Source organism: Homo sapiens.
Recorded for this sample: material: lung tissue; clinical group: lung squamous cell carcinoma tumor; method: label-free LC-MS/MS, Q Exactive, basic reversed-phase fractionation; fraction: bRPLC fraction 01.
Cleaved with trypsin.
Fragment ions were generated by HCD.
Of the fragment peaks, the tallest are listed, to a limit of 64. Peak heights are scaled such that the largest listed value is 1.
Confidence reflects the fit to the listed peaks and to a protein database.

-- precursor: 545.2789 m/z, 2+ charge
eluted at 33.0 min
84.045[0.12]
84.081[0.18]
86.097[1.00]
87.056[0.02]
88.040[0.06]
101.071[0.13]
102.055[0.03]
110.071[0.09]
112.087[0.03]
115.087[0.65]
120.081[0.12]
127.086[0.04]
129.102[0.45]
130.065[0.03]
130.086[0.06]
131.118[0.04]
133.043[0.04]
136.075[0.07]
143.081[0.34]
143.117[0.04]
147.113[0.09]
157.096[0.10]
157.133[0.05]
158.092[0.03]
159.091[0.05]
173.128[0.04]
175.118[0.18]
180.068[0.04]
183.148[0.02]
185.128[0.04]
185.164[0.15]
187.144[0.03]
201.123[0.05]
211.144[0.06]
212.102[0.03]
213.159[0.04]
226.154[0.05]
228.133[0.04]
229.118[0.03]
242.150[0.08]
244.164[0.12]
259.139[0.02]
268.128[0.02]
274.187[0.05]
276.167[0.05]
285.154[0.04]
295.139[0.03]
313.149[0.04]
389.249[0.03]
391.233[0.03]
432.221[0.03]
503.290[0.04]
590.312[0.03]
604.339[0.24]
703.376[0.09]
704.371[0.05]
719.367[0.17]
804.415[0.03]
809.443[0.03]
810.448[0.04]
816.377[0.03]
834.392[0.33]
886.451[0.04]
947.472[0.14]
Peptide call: (carb)-VIDDTNITR (99%)
Precursor mass error: -2.7 ppm; Cleavages seen: 8 of 8; Protein: Keratin, type I cytoskeletal 18 (KRT18, P05783); Organism: Homo sapiens; Neutral mass: 1088.543 Da; Stretches of unproven order: none
Matched peaks: y1+ 175.118, y2+ 276.167, y3+ 389.249, y4+ 503.290, y5+ 604.339, y6+ 719.367, y7+ 834.392, y8+ 947.472, b1+ 143.081, y1-NH3+ 158.092, y2-NH3+ 259.139, y7-H2O+ 816.377, a1+ 115.087, int(ID-CO) 201.123, int(NI) 228.133, int(ID) 229.118, imm(L/I) 86.097, imm(N) 87.056, imm(D) 88.040, imm(R-NH3) 112.087